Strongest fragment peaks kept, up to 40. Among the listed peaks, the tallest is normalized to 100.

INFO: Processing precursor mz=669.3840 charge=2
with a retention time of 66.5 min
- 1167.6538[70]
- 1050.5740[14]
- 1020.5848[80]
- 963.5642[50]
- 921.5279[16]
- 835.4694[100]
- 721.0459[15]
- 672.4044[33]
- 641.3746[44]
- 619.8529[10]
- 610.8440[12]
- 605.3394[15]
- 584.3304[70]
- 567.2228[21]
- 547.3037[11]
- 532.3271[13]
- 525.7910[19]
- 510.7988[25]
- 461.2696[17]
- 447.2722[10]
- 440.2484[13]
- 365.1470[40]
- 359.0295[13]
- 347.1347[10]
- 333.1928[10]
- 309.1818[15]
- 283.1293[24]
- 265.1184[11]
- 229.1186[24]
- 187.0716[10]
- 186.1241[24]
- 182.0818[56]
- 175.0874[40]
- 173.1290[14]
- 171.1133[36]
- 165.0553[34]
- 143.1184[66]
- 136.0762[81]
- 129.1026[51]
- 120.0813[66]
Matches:
1) AVFGKYGRIVEV	almost certain
Modifications: none; Formula: C63H100N16O16; Calculated mass: 1336.7503 Da; Explained intensity: 59%; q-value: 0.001; Source protein: RNA-binding motif protein, X chromosome (RBMX, P38159); Species: Homo sapiens; Neutral mass: 1336.753 Da; Stretches of unproven order: A1-V2, G7-R8, I9-E11
Peak identities:
120.0813  imm. F
136.0762  imm. Y
143.1184  a2+
171.1133  b2+
186.1241  internal-GK
229.1186  y2-H2O+
333.1928  internal-FGK
440.2484  b8++
510.7988  y9++
584.3304  y10++
610.8440  b11++
672.4044  y6+
835.4694  y7+
963.5642  y8+
1020.5848  y9+
1167.6538  y10+

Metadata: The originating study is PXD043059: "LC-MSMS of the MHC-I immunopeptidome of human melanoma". The sample was prepared from Homo sapiens. The sample: extract: MHC class I immunoprecipitated peptides. Was there a digestion step? No, the peptides were measured without protease treatment. Instrument = orbitrap.